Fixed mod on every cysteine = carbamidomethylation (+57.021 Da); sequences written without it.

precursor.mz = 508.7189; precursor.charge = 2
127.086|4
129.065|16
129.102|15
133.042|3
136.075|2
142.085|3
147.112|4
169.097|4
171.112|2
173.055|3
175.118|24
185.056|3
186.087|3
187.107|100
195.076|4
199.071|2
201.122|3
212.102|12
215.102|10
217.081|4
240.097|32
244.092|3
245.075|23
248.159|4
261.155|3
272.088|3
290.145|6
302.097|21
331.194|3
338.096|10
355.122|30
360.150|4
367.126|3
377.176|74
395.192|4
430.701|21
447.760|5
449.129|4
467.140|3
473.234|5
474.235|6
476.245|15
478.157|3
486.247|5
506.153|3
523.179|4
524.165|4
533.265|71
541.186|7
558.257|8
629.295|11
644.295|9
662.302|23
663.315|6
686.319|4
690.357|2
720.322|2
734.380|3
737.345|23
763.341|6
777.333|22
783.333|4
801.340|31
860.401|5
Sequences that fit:
#1 (pyro)-QQDEGVSDR [secure, 99%]
Mods: cyclisation to pyroglutamate on the N-terminus
Elemental formula: C39H61N13O19
Calculated monoisotopic mass: 1015.4207 Da
Intensity explained: 67%
Protein: Large ribosomal subunit protein eL27 (rpl-27, P91914)
Taxon: Caenorhabditis elegans
Order not fixed by the main ion series: Q1-Q2
Peaks accounted for: 169.097 is VS-H2O internal; 175.118 is y1; 187.107 is VS internal; 212.102 is a2; 217.081 is DE-CO internal; 240.097 is b2; 244.092 is QD internal; 245.075 is DE internal; 290.145 is y2; 302.097 is DEG internal; 338.096 is b3-NH3; 355.122 is b3; 360.150 is y3-NH3; 377.176 is y3; 467.140 is b4-NH3; 476.245 is y4; 523.179 is b5-H2O; 524.165 is b5-NH3; 533.265 is y5; 541.186 is b5; 644.295 is y6-H2O; 662.302 is y6; 777.333 is y7

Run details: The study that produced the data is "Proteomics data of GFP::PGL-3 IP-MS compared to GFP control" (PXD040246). Sample species: Caenorhabditis elegans. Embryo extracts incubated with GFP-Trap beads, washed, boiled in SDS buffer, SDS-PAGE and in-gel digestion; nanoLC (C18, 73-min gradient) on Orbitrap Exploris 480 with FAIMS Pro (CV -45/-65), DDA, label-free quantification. Experimental condition: material: embryos; treatment: heat stress (26 °C); extract: GFP-Trap immunoprecipitation. Protein cleavage by trypsin. The mass spectrometer used was Orbitrap Exploris 480, with HCD as the fragmentation method.